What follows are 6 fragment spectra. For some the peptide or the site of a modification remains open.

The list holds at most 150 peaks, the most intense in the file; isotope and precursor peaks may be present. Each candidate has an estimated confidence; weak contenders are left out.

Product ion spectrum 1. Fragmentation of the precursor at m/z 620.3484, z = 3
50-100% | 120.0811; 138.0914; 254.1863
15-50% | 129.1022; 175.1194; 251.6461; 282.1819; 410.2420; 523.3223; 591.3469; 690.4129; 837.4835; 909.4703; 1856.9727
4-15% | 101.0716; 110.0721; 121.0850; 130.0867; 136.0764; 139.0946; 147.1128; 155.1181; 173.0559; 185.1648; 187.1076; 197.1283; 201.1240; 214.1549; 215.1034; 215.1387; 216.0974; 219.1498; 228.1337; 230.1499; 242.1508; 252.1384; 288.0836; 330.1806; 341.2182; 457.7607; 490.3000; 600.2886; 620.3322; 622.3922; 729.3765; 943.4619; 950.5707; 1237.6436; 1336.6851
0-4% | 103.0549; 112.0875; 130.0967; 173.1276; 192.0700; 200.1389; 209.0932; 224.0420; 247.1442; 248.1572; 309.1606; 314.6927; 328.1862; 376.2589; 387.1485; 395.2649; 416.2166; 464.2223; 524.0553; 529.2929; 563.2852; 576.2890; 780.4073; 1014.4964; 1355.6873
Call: unidentified

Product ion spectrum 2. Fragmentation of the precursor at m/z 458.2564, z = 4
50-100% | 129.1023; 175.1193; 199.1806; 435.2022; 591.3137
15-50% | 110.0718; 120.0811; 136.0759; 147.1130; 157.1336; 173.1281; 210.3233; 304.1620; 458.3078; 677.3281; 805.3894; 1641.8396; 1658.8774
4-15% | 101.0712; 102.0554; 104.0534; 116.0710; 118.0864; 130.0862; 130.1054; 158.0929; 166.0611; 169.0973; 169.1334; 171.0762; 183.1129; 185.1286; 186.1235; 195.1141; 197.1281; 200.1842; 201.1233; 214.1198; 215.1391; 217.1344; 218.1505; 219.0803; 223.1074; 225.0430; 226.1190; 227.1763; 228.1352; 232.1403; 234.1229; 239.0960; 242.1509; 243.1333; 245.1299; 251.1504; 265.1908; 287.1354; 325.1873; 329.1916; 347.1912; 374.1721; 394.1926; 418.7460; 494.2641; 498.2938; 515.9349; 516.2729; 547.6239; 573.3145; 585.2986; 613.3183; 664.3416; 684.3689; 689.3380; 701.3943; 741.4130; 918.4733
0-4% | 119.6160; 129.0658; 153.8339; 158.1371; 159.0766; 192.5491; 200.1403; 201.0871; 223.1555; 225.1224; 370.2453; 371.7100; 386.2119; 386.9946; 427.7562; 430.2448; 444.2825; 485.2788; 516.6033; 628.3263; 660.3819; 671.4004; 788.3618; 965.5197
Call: no confident match

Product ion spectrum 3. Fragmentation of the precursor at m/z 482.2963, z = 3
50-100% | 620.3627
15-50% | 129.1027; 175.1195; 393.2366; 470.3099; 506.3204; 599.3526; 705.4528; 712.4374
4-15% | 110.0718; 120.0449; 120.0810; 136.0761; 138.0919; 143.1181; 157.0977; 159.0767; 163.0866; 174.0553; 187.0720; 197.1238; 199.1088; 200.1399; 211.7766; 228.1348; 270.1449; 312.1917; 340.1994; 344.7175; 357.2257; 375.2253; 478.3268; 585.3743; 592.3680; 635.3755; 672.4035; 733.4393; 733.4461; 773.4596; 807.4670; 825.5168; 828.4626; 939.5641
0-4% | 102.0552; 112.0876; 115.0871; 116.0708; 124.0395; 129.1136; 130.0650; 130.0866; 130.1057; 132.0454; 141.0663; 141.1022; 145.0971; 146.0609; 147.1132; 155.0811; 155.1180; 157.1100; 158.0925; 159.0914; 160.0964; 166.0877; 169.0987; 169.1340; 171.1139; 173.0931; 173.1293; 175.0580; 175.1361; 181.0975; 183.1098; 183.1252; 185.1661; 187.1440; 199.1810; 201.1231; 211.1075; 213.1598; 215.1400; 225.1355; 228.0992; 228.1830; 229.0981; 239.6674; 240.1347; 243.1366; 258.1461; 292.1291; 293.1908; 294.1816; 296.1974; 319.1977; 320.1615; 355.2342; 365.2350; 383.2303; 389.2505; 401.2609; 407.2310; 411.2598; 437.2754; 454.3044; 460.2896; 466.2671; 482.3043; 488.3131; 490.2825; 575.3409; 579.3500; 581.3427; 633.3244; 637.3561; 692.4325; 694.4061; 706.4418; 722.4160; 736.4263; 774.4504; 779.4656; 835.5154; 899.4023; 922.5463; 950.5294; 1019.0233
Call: unassigned

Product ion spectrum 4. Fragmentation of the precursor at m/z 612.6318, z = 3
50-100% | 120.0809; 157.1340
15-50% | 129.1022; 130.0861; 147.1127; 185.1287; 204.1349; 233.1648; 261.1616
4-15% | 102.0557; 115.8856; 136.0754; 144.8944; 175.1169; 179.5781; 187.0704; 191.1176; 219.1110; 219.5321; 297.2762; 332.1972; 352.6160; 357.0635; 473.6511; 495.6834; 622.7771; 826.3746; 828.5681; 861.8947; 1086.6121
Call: no peptide assigned

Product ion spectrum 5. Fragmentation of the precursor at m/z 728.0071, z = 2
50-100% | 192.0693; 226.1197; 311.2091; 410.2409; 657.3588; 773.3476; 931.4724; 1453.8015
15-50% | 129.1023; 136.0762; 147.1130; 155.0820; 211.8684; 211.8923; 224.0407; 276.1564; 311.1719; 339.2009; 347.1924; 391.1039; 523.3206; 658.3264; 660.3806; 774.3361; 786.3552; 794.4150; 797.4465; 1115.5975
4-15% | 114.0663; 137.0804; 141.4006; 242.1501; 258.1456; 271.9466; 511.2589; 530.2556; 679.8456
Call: unknown

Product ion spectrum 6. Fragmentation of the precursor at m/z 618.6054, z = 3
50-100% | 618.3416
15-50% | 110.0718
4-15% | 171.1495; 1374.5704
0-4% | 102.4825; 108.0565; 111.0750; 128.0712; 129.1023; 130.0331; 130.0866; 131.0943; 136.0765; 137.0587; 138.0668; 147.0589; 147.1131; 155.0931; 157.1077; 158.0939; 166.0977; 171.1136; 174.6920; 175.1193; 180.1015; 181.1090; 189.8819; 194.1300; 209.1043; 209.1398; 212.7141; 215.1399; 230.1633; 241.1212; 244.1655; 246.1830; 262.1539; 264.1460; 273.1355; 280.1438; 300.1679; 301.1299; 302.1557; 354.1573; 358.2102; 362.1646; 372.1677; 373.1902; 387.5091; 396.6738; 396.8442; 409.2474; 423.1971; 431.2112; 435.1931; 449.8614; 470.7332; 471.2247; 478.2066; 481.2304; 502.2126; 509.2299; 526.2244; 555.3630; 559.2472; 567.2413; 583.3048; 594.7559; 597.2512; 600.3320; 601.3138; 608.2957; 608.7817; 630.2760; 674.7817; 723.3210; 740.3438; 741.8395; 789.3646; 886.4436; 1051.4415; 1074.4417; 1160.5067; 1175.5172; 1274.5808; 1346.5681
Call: unidentified

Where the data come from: Sample from Bacillus subtilis subsp. subtilis str. 168. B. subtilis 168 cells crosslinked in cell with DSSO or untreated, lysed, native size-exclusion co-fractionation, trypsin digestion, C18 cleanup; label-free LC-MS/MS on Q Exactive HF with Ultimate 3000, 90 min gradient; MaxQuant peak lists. The protease here was trypsin.